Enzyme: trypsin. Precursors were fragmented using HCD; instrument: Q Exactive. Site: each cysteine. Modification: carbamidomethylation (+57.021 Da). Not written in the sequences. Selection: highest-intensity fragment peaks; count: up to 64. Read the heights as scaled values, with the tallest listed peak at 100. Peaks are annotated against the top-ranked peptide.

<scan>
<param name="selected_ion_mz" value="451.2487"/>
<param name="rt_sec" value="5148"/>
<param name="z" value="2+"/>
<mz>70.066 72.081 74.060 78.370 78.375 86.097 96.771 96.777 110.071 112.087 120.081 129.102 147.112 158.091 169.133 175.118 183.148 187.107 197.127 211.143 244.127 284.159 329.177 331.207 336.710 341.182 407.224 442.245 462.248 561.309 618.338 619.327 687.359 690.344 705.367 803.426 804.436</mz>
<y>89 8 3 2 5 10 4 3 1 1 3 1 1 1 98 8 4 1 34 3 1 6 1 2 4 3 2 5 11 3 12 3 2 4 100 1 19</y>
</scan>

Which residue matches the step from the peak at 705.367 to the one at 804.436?
With a residue mass of 99.068, valine (V) matches the gap of 99.069.

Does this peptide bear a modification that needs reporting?
None to report.

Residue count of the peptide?
The peptide has 9 residues.

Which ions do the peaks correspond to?
175.118 is y1+, 331.207 is y3+, 462.248 is y4+, 561.309 is y5+, 618.338 is y6+, 705.367 is y7+, 804.436 is y8+, 197.127 is b2+, 284.159 is b3+, 341.182 is b4+, 158.091 is y1-NH3+, 687.359 is y7-H2O+, 169.133 is a2+, 442.245 is p-H2O++, 187.107 is int VS, 244.127 is int VSG, 70.066 is imm. P, 72.081 is imm. V, 112.087 is imm. R-NH3

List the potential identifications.
PVSGVMVGR
ID confidence: firm
Could also be: nothing close

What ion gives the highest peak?
At m/z 705.367 the ion is y7+, which denotes the last 7 residues (SGVMVGR), charge 1+.

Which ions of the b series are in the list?
b2, b3 and b4.

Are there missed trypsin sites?
None present.